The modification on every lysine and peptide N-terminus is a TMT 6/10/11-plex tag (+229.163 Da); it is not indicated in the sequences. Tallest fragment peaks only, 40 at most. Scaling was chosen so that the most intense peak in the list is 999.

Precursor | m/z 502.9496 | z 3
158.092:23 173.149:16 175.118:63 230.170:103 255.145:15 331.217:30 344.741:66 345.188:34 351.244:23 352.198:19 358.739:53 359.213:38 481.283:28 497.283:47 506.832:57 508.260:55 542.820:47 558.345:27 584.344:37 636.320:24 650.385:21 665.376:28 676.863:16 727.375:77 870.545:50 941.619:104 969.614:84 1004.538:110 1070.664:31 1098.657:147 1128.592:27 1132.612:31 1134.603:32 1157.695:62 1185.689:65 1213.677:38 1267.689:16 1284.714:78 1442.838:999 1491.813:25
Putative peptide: EKPGVESM(ox)R, 99%
Mods: oxidation on M8
Molecular formula: C58[13C]8H113N15[15N]2O20S
Theoretical neutral mass: 1505.8278 Da
Error: -0.5 ppm
Matched intensity: 35%
Bond coverage: 7 of 8
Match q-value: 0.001
Ions assigned: b6 (1098.657), a5 (941.619), tag ion (230.170), b5 (969.614), y7-CH4SO (727.375), b7 (1185.689), y1 (175.118), a7 (1157.695), b2++ (358.739), b4 (870.545), b1 (359.213), b7-H2O++ (584.344), y3-CH4SO (345.188), a6 (1070.664), a1 (331.217), y1-NH3 (158.092)

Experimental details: organism=Canis lupus familiaris. Digestion of the proteins employed trypsin. Instrument = Orbitrap Fusion Lumos.